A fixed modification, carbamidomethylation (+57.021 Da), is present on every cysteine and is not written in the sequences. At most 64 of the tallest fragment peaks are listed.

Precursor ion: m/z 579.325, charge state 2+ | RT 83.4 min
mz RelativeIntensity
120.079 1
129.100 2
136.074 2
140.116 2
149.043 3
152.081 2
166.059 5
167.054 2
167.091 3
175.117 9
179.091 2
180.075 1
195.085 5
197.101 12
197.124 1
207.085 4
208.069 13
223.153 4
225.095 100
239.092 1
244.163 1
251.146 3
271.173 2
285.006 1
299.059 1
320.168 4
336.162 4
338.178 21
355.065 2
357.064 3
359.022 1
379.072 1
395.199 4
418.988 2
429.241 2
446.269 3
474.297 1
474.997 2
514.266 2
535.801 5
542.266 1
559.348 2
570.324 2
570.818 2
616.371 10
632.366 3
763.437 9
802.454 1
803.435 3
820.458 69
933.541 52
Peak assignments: y1 +R 175.117 | y3 +YG 395.199 | y7 820.458 | y8 +L 933.541 | b2 +HS 225.095 | b3 +L 338.178 | b7 763.437 | y7-H2O 802.454 | y7-NH3 803.435 | b2-H2O 207.085 | b3-H2O 320.168 | a2 197.101 | immonium Y 136.074
Sequence: HSLPSKIYGR
Match confidence: very low, 35%
Other contenders: SHLGFNIELK - very low, 5%

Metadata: Experimental condition: organism: Nicotiana benthamiana. The digestion used trypsin. The instrument in this experiment was Orbitrap Exploris 480; ions were fragmented by HCD.